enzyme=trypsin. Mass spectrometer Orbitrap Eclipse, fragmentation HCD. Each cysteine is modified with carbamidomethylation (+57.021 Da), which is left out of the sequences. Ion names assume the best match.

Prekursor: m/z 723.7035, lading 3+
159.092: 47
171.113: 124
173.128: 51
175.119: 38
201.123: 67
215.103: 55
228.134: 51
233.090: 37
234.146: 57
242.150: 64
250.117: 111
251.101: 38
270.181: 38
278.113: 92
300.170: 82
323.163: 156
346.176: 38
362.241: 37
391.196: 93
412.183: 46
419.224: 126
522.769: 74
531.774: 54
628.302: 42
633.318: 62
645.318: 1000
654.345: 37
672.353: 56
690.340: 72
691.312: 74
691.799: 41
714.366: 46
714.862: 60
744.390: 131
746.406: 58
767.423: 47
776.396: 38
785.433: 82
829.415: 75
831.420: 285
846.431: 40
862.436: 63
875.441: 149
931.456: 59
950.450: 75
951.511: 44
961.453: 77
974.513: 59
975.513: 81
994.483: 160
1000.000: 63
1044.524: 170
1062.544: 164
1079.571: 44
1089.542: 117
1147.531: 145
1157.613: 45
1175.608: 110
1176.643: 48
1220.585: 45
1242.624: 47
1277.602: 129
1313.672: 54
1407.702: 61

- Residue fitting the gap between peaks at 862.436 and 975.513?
  Here the gap is 113.077, a match for leucine or isoleucine (L/I) with its residue mass of 113.084.

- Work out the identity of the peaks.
  y2+ 234.146, y4+ 419.224, y6+ 645.318, y6++ 323.163, y7+ 744.390, y8+ 831.420, y9+ 994.483, y12++ 654.345, b2+ 278.113, b3+ 391.196, b7+ 862.436, b8+ 975.513, b9+ 1062.544, b9++ 531.774, b9-H2O++ 522.769, b10-H2O+ 1157.613, b12-H2O+ 1407.702, a2+ 250.117, internal LS-CO 173.128, internal LS 201.123, internal VD 215.103, internal YS-H2O 233.090, internal YS 251.101, internal PEGQ 412.183

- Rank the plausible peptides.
  NYIKVDELSLYSVPEGQSK
Match confidence: near certain
Likely also present: VAGMDVELTVEER/2 at m/z 724.35, with b2+ 171.113, y1+ 175.119, b3+ 228.134, y5+ 633.318, y6+ 746.406, y7+ 875.441, y8+ 974.513, y9+ 1089.542, y10+ 1220.585, y11+ 1277.602